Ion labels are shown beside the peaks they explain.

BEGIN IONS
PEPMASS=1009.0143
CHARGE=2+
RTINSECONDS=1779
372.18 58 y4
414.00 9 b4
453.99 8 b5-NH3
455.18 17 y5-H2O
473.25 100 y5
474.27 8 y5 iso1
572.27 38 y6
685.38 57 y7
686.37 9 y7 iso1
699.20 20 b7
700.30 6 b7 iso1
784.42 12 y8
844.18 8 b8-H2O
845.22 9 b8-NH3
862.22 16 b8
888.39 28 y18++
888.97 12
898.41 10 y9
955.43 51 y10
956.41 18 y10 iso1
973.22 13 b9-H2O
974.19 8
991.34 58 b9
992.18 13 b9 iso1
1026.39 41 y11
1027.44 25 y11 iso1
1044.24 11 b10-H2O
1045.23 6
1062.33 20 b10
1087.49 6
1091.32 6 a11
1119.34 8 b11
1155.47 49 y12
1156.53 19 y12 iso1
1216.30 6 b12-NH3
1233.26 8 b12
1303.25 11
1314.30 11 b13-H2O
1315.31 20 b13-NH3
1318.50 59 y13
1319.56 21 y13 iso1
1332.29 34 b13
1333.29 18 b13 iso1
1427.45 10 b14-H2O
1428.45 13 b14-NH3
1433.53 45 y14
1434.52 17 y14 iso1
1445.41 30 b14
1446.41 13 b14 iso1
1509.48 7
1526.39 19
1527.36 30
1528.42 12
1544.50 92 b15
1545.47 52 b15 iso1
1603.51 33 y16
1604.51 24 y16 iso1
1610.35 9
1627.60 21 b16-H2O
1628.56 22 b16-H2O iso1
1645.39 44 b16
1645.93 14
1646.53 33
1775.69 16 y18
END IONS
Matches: {"LQGDGLDYEAGNVIVTPGAK": "99%"}
Mods: none; Formula: C88H141N23O31; Cleavages seen: 13 of 19; From protein: Aminotransferase (aspB2, Q9HRM6); Location: 80-99; Taxon: Halobacterium salinarum; Measured neutral mass: 2016.014 Da; Order not shown by the fragments: L1-Q2, G3-D4, G5-L6, P17-K20

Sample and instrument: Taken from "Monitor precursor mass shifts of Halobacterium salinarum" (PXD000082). Species in the dataset: Halobacterium salinarum and Homo sapiens. Sample conditions: strain: NRC-1; material: gas vesicle-depleted cell lysate; medium: complex Halobacterium medium with trace metals (CM+). For digestion, trypsin was used. Measured on LTQ Orbitrap (CID). Fragment m/z values are accurate only to about 0.5.